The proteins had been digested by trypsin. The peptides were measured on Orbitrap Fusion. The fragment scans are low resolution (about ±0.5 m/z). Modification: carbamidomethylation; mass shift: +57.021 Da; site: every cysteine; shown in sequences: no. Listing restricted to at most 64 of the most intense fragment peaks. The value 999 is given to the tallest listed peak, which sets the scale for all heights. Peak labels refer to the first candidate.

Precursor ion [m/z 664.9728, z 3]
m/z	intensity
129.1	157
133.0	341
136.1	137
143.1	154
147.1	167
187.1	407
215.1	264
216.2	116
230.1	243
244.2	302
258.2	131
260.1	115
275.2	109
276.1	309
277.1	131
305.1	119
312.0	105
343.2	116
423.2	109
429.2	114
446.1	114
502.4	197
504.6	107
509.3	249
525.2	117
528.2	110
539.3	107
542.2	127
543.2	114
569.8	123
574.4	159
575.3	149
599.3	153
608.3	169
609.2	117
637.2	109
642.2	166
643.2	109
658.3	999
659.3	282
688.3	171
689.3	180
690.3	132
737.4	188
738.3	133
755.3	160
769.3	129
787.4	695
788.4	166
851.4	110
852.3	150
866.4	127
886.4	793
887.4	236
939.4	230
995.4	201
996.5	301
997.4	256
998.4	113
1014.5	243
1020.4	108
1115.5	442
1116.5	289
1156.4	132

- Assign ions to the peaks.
  147.1 y1, 275.2 y2, 509.3 y4, 608.3 y5, 737.4 y6, 866.4 y7, 995.4 y8, 528.2 b5, 642.2 b6, 755.3 b7, 129.1 y1-H2O, 258.2 y2-NH3, 429.2 a4, 769.3 y13++ or b14-H2O++, 136.1 imm(Y)

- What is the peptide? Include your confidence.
  TPEEANINEEEEVAYQK 0.99

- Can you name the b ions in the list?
  b5, b6 and b7.

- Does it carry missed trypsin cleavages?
  It has none.